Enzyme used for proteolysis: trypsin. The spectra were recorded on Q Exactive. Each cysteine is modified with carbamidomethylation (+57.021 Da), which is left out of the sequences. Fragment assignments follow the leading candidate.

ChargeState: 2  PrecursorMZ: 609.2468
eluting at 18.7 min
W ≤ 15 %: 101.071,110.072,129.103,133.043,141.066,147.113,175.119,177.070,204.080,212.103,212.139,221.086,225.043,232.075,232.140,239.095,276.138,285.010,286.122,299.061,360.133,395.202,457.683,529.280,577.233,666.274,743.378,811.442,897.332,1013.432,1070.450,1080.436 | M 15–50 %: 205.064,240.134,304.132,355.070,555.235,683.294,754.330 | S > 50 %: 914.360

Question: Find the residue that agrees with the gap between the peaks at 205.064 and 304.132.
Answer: Gap of 99.068 observed, consistent with residue mass 99.068 for valine (V).

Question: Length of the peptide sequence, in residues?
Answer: Residue count: 10.

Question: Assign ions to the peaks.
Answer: y1 +R = 175.119, y2 +G = 232.140, y3 +Y = 395.202, y4 +C = 555.235, y5 +Q = 683.294, y6 +A = 754.330, y7 +C = 914.360, y7^2 = 457.683, y8 +V = 1013.432, y9 +G = 1070.450, b2 +M[Oxidation]G = 205.064, b3 +V = 304.132, y7-NH3 = 897.332, b2-CH4SO = 141.066, b3-CH4SO = 240.134, b3-H2O = 286.122, a2 = 177.070, a3 = 276.138, internal CA-CO = 204.080, internal CA = 232.075, internal CAQ = 360.133, imm(Q) = 101.071, imm(C(cam)) = 133.043

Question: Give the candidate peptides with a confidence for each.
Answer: M[Oxidation]GVCAQCYGR - 99%

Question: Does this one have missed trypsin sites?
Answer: Missed cleavages: none.